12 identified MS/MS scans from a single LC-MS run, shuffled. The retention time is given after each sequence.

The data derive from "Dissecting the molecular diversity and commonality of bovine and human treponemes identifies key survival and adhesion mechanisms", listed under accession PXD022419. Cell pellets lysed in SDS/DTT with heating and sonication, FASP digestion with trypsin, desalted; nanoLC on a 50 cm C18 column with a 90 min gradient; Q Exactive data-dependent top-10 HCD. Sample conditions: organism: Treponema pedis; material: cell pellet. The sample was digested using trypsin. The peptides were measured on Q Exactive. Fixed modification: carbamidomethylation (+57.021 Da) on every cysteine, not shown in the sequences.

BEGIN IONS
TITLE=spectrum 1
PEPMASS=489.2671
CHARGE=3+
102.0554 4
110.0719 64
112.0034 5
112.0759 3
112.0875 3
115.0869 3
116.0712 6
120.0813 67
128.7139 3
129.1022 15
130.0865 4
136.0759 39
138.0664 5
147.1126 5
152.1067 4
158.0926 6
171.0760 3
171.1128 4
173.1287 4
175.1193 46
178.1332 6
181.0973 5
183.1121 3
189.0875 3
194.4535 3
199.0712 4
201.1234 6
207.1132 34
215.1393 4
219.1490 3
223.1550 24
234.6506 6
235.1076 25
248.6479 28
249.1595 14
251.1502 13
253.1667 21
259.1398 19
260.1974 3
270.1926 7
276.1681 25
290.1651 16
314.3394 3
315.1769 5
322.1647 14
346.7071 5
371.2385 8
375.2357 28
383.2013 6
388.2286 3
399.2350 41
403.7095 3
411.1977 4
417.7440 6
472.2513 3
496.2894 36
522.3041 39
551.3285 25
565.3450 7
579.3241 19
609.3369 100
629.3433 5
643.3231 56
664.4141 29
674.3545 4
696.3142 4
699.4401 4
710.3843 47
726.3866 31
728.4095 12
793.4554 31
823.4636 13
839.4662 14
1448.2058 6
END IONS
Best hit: LREPM[Oxidation]LTSFVTR (0.99)
Annotation: y5 (609.3369), F immonium (120.0813), b5 (643.3231), y6 (710.3843), y1 (175.1193), b3 (399.2350), y4 (522.3041), b4 (496.2894), internal-SF-CO (207.1132), b7-CH4SO (793.4554), y3 (375.2357), b4(2+) (248.6479), y2 (276.1681), internal-SF (235.1076), b2-NH3 (253.1667), b5-CH4SO (579.3241), y2-NH3 (259.1398), b5(2+) (322.1647), y7 (823.4636), a3 (371.2385), b2 (270.1926), internal-VT (201.1234), y1-NH3 (158.0926), internal-REP (383.2013), internal-VT-CO (173.1287), E immonium (102.0554), internal-LT (215.1393), internal-TS-H2O (171.0760), R-NH3 immonium (112.0875), internal-TS (189.0875), internal-VT-H2O (183.1121)
Recorded at 44.8 min

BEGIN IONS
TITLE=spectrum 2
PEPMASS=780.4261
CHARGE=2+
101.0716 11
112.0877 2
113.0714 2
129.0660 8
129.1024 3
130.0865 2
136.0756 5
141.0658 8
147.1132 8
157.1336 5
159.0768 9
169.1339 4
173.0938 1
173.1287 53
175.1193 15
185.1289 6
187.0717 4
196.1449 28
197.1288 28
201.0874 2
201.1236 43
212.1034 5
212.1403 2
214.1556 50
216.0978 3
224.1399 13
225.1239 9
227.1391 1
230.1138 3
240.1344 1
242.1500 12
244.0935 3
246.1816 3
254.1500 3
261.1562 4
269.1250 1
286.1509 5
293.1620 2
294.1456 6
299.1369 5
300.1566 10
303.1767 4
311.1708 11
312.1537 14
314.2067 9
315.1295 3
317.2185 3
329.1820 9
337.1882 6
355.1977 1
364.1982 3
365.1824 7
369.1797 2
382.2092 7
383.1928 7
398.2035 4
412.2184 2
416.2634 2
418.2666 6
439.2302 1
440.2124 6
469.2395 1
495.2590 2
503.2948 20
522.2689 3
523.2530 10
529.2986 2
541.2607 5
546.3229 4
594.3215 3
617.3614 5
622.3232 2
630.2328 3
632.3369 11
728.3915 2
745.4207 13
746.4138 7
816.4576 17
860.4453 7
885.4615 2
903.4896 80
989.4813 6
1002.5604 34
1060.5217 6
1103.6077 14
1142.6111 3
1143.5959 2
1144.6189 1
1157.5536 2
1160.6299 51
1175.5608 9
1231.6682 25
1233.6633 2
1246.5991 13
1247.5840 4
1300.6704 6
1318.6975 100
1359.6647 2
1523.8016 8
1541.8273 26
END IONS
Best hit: QLSAGTVSALESLQR (0.99)
Annotation: y13 (1318.6975), y8 (903.4896), y11 (1160.6299), a2 (214.1556), y9 (1002.5604), y12 (1231.6682), y4 (503.2948), y7 (816.4576), y1 (175.1193), b3-NH3 (312.1537), y10 (1103.6077), y6 (745.4207), b2-H2O (224.1399), b2 (242.1500), b3-H2O (311.1708), a1 (101.0716), y5 (632.3369), b2-NH3 (225.1239), b3 (329.1820), internal-SA (159.0768), internal-AG (129.0660), internal-SA-H2O (141.0658), b4-NH3 (383.1928), b4-H2O (382.2092), internal-AL (185.1289), b5-NH3 (440.2124), internal-AGT-H2O (212.1034), b6-NH3 (541.2607), y2-NH3 (286.1509), internal-AL-CO (157.1336), y2 (303.1767), internal-SAG (216.0978), y11-H2O (1142.6111), internal-AGT (230.1138), y11-NH3 (1143.5959), y3 (416.2634), y6-NH3 (728.3915), R-NH3 immonium (112.0877), b5-H2O (439.2302)
Likely also present: SIIADAENEAQTAVK, charge 2, m/z 780.40; its peaks: y1 (147.1132), b2 (201.1236), y2 (246.1816), b3 (314.2067), y3 (317.2185), y4 (418.2666), y5 (546.3229), y6 (617.3614), y8 (860.4453), y10 (1060.5217), y11 (1175.5608), y12 (1246.5991)
Recorded at 48.2 min

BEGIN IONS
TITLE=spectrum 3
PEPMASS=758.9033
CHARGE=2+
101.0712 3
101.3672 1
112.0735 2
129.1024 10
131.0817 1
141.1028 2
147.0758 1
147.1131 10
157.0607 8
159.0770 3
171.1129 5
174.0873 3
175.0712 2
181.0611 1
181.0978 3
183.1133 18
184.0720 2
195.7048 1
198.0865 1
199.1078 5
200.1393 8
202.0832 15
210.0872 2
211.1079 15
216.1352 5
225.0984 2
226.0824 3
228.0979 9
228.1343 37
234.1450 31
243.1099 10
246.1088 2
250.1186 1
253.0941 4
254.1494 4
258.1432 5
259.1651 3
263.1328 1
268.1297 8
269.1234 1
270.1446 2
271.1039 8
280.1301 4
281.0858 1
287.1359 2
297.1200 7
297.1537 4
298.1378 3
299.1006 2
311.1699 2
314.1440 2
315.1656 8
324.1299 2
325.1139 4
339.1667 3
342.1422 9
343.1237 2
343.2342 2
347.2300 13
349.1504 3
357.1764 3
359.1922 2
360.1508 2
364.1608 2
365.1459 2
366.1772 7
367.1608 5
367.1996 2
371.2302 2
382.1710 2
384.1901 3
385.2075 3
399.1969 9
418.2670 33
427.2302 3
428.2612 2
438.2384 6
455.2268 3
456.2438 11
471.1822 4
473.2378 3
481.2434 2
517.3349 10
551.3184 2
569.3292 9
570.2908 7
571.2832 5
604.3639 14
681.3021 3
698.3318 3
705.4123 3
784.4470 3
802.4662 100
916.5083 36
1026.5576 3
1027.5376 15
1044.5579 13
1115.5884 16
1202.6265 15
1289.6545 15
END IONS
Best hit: LNSSAQNPTSVALSK (0.99)
Annotation: y8 (802.4662), b2 (228.1343), y9 (916.5083), y4 (418.2670), y2 (234.1450), y11 (1115.5884), internal-NS (202.0832), y13 (1289.6545), y10-NH3 (1027.5376), b2-NH3 (211.1079), y12 (1202.6265), y6 (604.3639), y10 (1044.5579), y3 (347.2300), internal-PTSVA (456.2438), internal-QN (243.1099), y1-H2O (129.1024), y1 (147.1131), y5 (517.3349), internal-SSA-H2O (228.0979), internal-PTSVAL (569.3292), b3 (315.1656), a2 (200.1393), internal-SS-H2O (157.0607), internal-PT (199.1078), y2-H2O (216.1352), internal-SVA (258.1432), internal-VA (171.1129), b3-H2O (297.1537), y10-H2O (1026.5576), internal-SA (159.0770), b3-NH3 (298.1378), b4-H2O (384.1901), b5-H2O (455.2268), Q immonium (101.0712), internal-NS-CO (174.0873), y7 (705.4123), b5 (473.2378), internal-PT-H2O (181.0978), internal-PTSV (385.2075), y8-H2O (784.4470), internal-SAQ (287.1359), internal-AQN (314.1440), internal-TSVA (359.1922), internal-SS (175.0712), internal-NSSA (360.1508), internal-SSA (246.1088), internal-SVAL (371.2302), internal-NS-H2O (184.0720), internal-SAQ-H2O (269.1234), internal-SS-CO (147.0758), internal-SA-CO (131.0817)
Recorded at 30.8 min

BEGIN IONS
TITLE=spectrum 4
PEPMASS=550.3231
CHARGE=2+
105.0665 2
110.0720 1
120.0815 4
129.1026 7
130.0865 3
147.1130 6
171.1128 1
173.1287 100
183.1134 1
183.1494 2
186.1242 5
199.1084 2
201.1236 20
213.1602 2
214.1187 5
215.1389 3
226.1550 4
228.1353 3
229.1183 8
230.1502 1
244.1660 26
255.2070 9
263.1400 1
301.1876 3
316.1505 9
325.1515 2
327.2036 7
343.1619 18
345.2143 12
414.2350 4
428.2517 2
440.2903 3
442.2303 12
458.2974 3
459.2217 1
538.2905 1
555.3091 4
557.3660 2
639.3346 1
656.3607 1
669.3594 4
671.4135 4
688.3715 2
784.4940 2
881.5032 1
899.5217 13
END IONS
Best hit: SIDLNVLTPK (0.99)
Annotation: a2 (173.1287), y2 (244.1660), b2 (201.1236), internal-DLN (343.1619), y8 (899.5217), y3 (345.2143), internal-DLNV (442.2303), b3 (316.1505), internal-ID (229.1183), y1-H2O (129.1026), y3-H2O (327.2036), y1 (147.1130), internal-NV (214.1187), internal-NV-CO (186.1242), y6 (671.4135), y2-H2O (226.1550), y4-H2O (440.2903), y4 (458.2974), internal-LN (228.1353), y1-NH3 (130.0865), internal-LT (215.1389), internal-NVLT (428.2517), y5 (557.3660), y7 (784.4940), internal-TP (199.1084), internal-VL (213.1602), b2-H2O (183.1134), y8-H2O (881.5032), internal-TP-CO (171.1128)
Recorded at 48.7 min

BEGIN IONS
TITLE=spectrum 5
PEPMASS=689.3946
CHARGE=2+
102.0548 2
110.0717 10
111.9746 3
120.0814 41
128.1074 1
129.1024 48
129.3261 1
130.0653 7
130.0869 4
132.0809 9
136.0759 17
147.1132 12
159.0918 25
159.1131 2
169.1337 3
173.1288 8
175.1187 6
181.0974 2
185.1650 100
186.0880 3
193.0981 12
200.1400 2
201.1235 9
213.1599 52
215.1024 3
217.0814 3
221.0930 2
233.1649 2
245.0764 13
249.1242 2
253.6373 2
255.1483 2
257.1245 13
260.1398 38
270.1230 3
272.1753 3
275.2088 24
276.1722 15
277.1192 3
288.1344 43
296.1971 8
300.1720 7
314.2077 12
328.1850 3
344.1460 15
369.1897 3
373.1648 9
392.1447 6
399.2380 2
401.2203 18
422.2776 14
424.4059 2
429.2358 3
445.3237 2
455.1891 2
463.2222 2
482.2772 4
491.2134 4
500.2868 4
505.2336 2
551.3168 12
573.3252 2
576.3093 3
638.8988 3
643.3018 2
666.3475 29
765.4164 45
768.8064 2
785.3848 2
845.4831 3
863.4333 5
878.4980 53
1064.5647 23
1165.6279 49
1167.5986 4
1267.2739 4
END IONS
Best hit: IVTWLVDEFKK (0.99)
Annotation: a2 (185.1650), y7 (878.4980), b2 (213.1599), y9 (1165.6279), y1-H2O (129.1024), y6 (765.4164), internal-TW (288.1344), F immonium (120.0814), internal-TW-CO (260.1398), y5 (666.3475), W immonium (159.0918), y2 (275.2088), internal-TWL (401.2203), internal-FK (276.1722), internal-VDE (344.1460), y3 (422.2776), internal-DE (245.0764), b3 (314.2077), y4 (551.3168), y1 (147.1132), internal-VT (201.1235), internal-VT-CO (173.1288), b3-H2O (296.1971), internal-WL (300.1720), internal-DEF (392.1447), internal-VDEF (491.2134), b4 (500.2868), y1-NH3 (130.0869), b4-H2O (482.2772), internal-WL-CO (272.1753), internal-DE-CO (217.0814), internal-VD (215.1024), internal-EF (277.1192), internal-TW-H2O (270.1230), internal-LVD (328.1850), internal-WLV (399.2380), internal-EF-CO (249.1242), E immonium (102.0548)
Recorded at 52.3 min

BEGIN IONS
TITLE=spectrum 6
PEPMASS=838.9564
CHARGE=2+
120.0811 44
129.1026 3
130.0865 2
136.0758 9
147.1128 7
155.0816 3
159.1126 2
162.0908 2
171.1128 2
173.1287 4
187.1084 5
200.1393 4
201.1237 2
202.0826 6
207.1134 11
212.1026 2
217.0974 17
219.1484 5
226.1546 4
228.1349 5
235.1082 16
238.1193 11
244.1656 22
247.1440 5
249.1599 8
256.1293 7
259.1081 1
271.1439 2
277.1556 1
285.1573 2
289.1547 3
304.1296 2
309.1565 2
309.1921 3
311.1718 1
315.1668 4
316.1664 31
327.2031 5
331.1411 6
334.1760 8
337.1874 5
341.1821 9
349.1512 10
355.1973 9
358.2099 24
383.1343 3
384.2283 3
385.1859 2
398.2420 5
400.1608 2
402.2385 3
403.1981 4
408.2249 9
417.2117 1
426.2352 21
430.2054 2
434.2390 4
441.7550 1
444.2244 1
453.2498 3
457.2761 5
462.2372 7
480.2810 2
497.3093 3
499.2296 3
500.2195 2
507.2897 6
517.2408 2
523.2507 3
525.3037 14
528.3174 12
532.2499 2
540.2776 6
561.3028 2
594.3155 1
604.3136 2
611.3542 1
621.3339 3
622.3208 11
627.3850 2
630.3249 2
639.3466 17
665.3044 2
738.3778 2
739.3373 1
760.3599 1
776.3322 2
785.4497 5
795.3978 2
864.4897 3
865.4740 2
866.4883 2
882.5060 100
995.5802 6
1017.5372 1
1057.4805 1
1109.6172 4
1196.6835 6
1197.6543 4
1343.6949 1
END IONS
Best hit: FSVFSNIPGTVAVNPK (0.99)
Annotation: y9 (882.5060), F immonium (120.0811), b3-H2O (316.1664), y3 (358.2099), y2 (244.1656), internal-PGTVA (426.2352), b2-H2O (217.0974), b2 (235.1082), internal-PGTVAV (525.3037), y5 (528.3174), internal-PGT-H2O (238.1193), a2 (207.1134), internal-FSN (349.1512), internal-PGTV (355.1973), y3-NH3 (341.1821), b3 (334.1760), internal-FSNI (462.2372), internal-PGT (256.1293), y1 (147.1128), internal-SN (202.0826), internal-FSN-H2O (331.1411), y10 (995.5802), y8 (785.4497), internal-VF-CO (219.1484), y4 (457.2761), internal-VF (247.1440), internal-NI (228.1349), internal-SV (187.1084), internal-SNI (315.1668), internal-TV-CO (173.1287), y11 (1109.6172), internal-NI-CO (200.1393), y2-H2O (226.1546), internal-PG (155.0816), y1-H2O (129.1026), y8-H2O(2+) (384.2283), y9-H2O (864.4897), internal-AVN (285.1573), y9-NH3 (865.4740), internal-SV-CO (159.1126), b7 (795.3978), y1-NH3 (130.0865), internal-NP (212.1026), y6 (627.3850), internal-TV (201.1237), internal-VA (171.1128), internal-VNP (311.1718), y9(2+) (441.7550)
Recorded at 56.5 min

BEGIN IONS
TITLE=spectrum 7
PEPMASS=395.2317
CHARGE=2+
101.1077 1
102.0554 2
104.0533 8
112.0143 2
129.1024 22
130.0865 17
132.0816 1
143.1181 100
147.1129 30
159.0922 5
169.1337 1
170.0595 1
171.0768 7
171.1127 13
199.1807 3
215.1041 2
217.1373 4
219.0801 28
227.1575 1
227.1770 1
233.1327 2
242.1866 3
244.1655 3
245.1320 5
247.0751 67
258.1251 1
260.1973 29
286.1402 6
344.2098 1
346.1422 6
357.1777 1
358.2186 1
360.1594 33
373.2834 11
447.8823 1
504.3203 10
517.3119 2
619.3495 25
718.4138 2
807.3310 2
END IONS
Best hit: AVDMLLK (0.98)
Annotation: a2 (143.1181), internal-DM (247.0751), internal-DML (360.1594), y1 (147.1129), y2 (260.1973), internal-DM-CO (219.0801), y5 (619.3495), y1-H2O (129.1024), y1-NH3 (130.0865), b2 (171.1127), y3 (373.2834), y4 (504.3203), M immonium (104.0533), internal-VDM (346.1422), b3 (286.1402), internal-ML (245.1320), internal-ML-CO (217.1373), y2-H2O (242.1866), internal-LL-CO (199.1807), y6 (718.4138), internal-VD (215.1041), K immonium (101.1077), internal-MLL (358.2186), internal-LL (227.1770)
Recorded at 37.3 min

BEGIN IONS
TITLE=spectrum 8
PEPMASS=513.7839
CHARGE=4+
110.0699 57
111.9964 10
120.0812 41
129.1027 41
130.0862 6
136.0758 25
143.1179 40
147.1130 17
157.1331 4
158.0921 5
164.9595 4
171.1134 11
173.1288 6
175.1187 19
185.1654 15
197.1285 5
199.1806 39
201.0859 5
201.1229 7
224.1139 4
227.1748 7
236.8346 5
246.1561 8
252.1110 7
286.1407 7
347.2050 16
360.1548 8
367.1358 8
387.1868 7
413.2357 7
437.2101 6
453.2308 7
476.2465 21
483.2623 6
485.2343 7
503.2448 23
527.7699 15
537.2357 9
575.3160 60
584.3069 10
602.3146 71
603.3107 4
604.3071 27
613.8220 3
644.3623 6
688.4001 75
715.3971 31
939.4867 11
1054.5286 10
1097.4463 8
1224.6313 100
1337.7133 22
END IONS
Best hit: KSTADVLIGIDNHLVETAR (0.99)
Annotation: y11 (1224.6313), y6 (688.4001), b6 (602.3146), y5 (575.3160), H immonium (110.0699), internal-IG-CO (143.1179), internal-LI-CO (199.1806), b7 (715.3971), y11-NH3(2+) (604.3071), b5 (503.2448), y12 (1337.7133), y4 (476.2465), y1 (175.1187), y3 (347.2050), y9(2+) (527.7699), internal-IG (171.1134), y9 (1054.5286), y10(2+) (584.3069), y2 (246.1561), internal-DNH (367.1358), internal-LI (227.1748), internal-TADV (387.1868), internal-ADV (286.1407), y7(2+) (413.2357), b5-H2O (485.2343), internal-NH (252.1110), y1-NH3 (158.0921), internal-NH-CO (224.1139)
Recorded at 48.3 min

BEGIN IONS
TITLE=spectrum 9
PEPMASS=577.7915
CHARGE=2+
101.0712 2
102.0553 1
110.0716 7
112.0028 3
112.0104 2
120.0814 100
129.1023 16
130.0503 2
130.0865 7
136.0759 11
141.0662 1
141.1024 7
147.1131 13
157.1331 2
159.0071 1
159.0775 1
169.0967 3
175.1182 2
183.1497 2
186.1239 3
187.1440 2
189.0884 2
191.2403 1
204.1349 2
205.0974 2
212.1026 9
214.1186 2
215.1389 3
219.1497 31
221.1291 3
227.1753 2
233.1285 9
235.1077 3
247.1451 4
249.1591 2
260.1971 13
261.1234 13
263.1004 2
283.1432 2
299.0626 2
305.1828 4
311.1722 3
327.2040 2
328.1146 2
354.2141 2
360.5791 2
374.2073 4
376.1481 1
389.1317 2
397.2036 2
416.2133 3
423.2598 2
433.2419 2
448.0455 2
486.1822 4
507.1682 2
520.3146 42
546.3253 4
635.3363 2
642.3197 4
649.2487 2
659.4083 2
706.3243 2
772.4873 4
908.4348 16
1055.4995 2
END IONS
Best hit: VFGTDDPYLK (0.99)
Annotation: F immonium (120.0814), y4 (520.3146), a2 (219.1497), y1-H2O (129.1023), y8 (908.4348), internal-PY (261.1234), y1 (147.1131), y2 (260.1971), Y immonium (136.0759), internal-PY-CO (233.1285), y1-NH3 (130.0865), b2 (247.1451), internal-PYL (374.2073), y9 (1055.4995), internal-GTDD (389.1317), y3 (423.2598), y5 (635.3363), internal-FG (205.0974), internal-DDP (328.1146), internal-DPY (376.1481), internal-GT-H2O (141.0662), internal-GT (159.0775)
Likely also present: APNVLILQTGK, charge 2, m/z 577.35; its peaks: b2 (169.0967), y2 (204.1349), y3 (305.1828), y4 (433.2419), y5 (546.3253), y6 (659.4083), y7 (772.4873)
Recorded at 42.4 min

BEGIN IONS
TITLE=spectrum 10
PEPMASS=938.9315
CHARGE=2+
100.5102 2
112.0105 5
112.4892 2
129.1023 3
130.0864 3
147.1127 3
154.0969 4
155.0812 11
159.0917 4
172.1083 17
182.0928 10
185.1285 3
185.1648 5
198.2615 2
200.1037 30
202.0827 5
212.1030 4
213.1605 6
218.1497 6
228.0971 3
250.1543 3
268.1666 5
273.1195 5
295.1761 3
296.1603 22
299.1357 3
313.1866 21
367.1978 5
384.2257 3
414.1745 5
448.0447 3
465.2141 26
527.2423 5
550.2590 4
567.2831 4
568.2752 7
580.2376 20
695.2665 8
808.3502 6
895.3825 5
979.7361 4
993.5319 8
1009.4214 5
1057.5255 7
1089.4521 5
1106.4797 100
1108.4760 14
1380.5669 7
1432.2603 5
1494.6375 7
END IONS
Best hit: QAIANSWPNSLDDSCAK (0.99)
Annotation: y10 (1106.4797), b2 (200.1037), y4 (465.2141), b3-NH3 (296.1603), b3 (313.1866), y5 (580.2376), a2 (172.1083), b2-H2O (182.0928), y6 (695.2665), b6-NH3 (568.2752), y7 (808.3502), y2 (218.1497), y8 (895.3825), y10-NH3 (1089.4521), b4-NH3 (367.1978), y9 (1009.4214), internal-PNSLD (527.2423), internal-ANS (273.1195), internal-NS (202.0827), W immonium (159.0917), b6-H2O (567.2831), internal-PN (212.1030), b4 (384.2257), internal-PNS (299.1357), y1-H2O (129.1023), y1 (147.1127), y1-NH3 (130.0864), internal-AI (185.1285), b3-H2O (295.1761)
Recorded at 42.8 min

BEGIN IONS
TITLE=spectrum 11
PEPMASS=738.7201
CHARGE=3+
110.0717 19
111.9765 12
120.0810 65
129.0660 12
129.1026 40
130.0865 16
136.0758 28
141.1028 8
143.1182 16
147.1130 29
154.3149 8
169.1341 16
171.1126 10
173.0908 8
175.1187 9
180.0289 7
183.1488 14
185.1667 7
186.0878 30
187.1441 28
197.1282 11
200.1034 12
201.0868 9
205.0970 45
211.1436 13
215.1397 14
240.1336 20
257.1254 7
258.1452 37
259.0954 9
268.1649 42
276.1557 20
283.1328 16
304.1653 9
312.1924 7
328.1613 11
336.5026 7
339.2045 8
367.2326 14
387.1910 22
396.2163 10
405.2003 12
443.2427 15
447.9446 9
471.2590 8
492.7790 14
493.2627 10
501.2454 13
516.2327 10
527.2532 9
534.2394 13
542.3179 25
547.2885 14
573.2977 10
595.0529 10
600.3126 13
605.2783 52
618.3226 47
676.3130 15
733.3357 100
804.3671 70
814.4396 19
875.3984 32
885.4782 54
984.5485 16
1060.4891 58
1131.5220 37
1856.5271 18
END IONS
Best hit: FGVTAAAPVAVVAGGAAAGAAEEEK (0.99)
Annotation: y7 (733.3357), y8 (804.3671), F immonium (120.0810), y12 (1060.4891), b10 (885.4782), y5 (605.2783), b7 (618.3226), b2 (205.0970), internal-APV (268.1649), y1-H2O (129.1026), y13 (1131.5220), y2-H2O (258.1452), y9 (875.3984), internal-AGG (186.0878), y1 (147.1130), y3-H2O (387.1910), y2 (276.1557), internal-AAP (240.1336), b9 (814.4396), b11 (984.5485), internal-VA-CO (143.1182), y1-NH3 (130.0865), internal-PV-CO (169.1341), y6 (676.3130), internal-PVAV (367.2326), b6 (547.2885), b7-H2O (600.3126), y4 (534.2394), internal-GAA (200.1034), y3 (405.2003), internal-AG (129.0660), internal-PV (197.1282), y4-H2O (516.2327), internal-VA (171.1126), internal-AE (201.0868), b3 (304.1653), internal-AAPV (339.2045), internal-TA (173.0908), internal-AGGA (257.1254)
Recorded at 53.8 min

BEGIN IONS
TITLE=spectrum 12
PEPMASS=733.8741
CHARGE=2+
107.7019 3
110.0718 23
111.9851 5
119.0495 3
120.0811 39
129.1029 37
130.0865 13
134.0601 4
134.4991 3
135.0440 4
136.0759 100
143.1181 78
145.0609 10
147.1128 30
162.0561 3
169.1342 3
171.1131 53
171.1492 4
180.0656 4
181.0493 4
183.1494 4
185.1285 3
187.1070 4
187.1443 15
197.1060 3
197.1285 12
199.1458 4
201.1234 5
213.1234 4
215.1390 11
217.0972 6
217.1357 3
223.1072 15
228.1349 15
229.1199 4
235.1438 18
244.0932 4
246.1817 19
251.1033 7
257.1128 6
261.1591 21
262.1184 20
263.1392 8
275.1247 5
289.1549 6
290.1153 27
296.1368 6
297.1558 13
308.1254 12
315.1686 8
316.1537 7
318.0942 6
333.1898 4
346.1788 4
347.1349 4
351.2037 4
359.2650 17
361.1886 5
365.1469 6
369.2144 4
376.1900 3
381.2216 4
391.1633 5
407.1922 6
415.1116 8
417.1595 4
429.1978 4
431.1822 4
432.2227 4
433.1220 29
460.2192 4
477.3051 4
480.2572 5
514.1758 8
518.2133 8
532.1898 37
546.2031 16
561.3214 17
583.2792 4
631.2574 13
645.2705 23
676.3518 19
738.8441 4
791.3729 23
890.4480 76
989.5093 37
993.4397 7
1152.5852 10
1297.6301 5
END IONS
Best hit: GLGSYVVDDSDIVK (0.99)
Annotation: Y immonium (136.0759), a2 (143.1181), y8 (890.4480), b2 (171.1131), y1-H2O (129.1029), y9 (989.5093), y1 (147.1128), internal-DDSD (433.1220), internal-GSY-H2O (290.1153), y7 (791.3729), y6 (676.3518), y2 (246.1817), internal-YV-CO (235.1438), y5 (561.3214), y3 (359.2650), b3 (228.1349), internal-SY-CO (223.1072), b4-H2O (297.1558), y1-NH3 (130.0865), internal-GSY (308.1254), internal-GS (145.0609), y10 (1152.5852), b4 (315.1686), internal-YV (263.1392), internal-SY (251.1033), internal-DDS (318.0942), internal-GSYV (407.1922), internal-DI-CO (201.1234), internal-DI (229.1199), internal-VV (199.1458), b5-H2O (460.2192), internal-VV-CO (171.1492), internal-VDDS (417.1595), internal-VVDD (429.1978)
Recorded at 48.5 min